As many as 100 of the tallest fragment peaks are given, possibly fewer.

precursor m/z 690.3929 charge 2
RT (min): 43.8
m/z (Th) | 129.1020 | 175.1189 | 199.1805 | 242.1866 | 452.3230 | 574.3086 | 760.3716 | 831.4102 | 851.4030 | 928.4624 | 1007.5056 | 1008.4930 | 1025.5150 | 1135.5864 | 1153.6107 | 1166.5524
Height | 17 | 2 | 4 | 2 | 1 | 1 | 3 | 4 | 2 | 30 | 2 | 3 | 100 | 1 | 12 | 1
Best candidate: IIKPPAGEVYHR, 99%
Modified residues: none; Molecular formula: C64H102N18O16; Theoretical neutral mass: 1378.7721 Da; Precursor error: -0.6 ppm; Explained intensity: 88%
What each peak is: 175.1189 = y1, 574.3086 = y4, 760.3716 = y6, 831.4102 = y7, 928.4624 = y8, 1025.5150 = y9, 1153.6107 = y10, 452.3230 = b4, 1007.5056 = y9-H2O, 1008.4930 = y9-NH3, 199.1805 = a2, 242.1866 = internal IK

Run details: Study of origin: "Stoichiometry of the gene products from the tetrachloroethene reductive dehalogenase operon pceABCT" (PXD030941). The peptides result from digestion with trypsin. Instrument for these spectra: Orbitrap Exploris 480.